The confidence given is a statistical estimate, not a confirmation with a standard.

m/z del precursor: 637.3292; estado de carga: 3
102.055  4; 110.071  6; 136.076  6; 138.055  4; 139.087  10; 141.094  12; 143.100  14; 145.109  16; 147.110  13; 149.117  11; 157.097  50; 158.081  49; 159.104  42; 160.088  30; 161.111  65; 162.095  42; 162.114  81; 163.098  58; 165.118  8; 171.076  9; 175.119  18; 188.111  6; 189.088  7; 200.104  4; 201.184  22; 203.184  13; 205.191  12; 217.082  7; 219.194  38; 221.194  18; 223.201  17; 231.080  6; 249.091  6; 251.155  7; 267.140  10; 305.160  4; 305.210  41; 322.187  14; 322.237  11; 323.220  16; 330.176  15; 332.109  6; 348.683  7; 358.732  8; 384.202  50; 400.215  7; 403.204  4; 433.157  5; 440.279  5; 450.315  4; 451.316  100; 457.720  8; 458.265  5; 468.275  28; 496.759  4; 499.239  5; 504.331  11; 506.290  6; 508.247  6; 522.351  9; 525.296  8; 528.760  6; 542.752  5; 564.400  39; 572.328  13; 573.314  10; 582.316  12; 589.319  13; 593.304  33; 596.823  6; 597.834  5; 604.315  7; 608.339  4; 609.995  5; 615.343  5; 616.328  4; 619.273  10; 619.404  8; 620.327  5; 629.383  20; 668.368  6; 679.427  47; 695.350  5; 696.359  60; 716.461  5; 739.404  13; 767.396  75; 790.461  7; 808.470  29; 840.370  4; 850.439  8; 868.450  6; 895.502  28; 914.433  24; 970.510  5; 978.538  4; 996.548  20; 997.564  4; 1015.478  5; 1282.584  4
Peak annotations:
451.316: y1 +K[iTRAQ8plex]
564.400: y2 +L
679.427: y3 +D
808.470: y4 +Q[Deamidated]
895.502: y5 +S
996.548: y6 +T
468.275: b1 +[iTRAQ8plex]-Y
525.296: b2 +G
582.316: b3 +G
696.359: b4 +N
767.396: b5 +A
914.433: b6 +M[Oxidation]
1015.478: b7 +T
790.461: y4-H2O
978.538: y6-H2O
850.439: b6-CH4SO
1282.584: b10-CH4SO
440.279: a1
668.368: a4
739.404: a5
332.109: SQ[Deamidated]D internal
433.157: TSQ[Deamidated]D internal
136.076: imm Y
305.210: whole tag
Peptide matches:
#1 [iTRAQ8plex]-YGGNAM[Oxidation]TSQ[Deamidated]DLK[iTRAQ8plex], 0.99
PTMs: an iTRAQ 8-plex tag on the N-terminus, oxidation on M6, deamidation on Q9 and an iTRAQ 8-plex tag on K12
Molecular formula: C67[13C]14H132N20[15N]2O28S
Precursor mass error: -2.9 ppm
Share of listed intensity explained: 35%
Bond coverage: 11 of 11
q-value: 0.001
Source protein: acetylglutamate kinase (PTTT1_LOCUS5746, A0A8J9S0A4)

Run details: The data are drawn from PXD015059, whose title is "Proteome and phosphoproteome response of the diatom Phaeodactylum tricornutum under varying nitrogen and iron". Organism of origin: Phaeodactylum tricornutum. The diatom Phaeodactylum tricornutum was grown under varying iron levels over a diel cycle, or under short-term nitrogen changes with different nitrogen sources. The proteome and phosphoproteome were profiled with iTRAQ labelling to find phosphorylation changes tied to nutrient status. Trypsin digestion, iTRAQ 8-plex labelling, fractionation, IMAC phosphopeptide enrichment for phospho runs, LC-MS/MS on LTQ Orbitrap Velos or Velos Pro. The sample: material: cells. Digestion protease: trypsin. Spectrometer: LTQ Orbitrap Velos.